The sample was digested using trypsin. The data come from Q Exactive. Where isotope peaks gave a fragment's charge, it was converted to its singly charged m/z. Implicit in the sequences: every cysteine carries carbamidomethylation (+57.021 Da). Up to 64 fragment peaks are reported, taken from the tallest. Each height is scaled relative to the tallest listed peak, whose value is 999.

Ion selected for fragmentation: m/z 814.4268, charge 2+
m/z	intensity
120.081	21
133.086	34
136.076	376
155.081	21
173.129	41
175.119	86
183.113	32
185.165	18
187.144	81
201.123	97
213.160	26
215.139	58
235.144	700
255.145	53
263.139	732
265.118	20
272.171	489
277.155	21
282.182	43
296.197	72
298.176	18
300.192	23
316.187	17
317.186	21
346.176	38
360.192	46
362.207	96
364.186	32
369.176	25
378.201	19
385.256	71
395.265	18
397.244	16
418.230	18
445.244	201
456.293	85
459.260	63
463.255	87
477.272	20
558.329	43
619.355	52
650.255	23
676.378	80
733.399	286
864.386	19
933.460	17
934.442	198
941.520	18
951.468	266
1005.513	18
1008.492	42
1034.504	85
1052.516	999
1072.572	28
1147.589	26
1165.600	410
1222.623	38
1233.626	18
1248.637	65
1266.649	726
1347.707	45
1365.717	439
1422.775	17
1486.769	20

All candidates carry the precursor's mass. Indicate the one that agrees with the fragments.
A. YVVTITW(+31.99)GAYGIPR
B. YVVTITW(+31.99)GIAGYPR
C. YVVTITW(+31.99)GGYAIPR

Answer: C
Compare the matched b and y ions: 13 for A, 12 for B and 15 for C.

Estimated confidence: 0.90
Peak annotations: {"Y immonium": 136.076, "int VT-CO": 173.129, "y1+": 175.119, "int VT-H2O": 183.113, "int TI-CO": 187.144, "int VT": 201.123, "int TI": 215.139, "a2+": 235.144, "y2-NH3+": 255.145, "b2+": 263.139, "y2+": 272.171, "int AIP": 282.182, "int TIT-H2O": 298.176, "int VVT": 300.192, "int TIT": 316.187, "b3+": 362.207, "y3+": 385.256, "b4-H2O+": 445.244, "y4+": 456.293, "b4+": 463.255, "b5-H2O+": 558.329, "y5+": 619.355, "y6+": 676.378, "y7+": 733.399, "y8-NH3+": 934.442, "y8+": 951.468, "y9-H2O+": 1034.504, "y9+": 1052.516, "y10-H2O+": 1147.589, "y10+": 1165.600, "y11-H2O+": 1248.637, "y11+": 1266.649, "y12-H2O+": 1347.707, "y12+": 1365.717}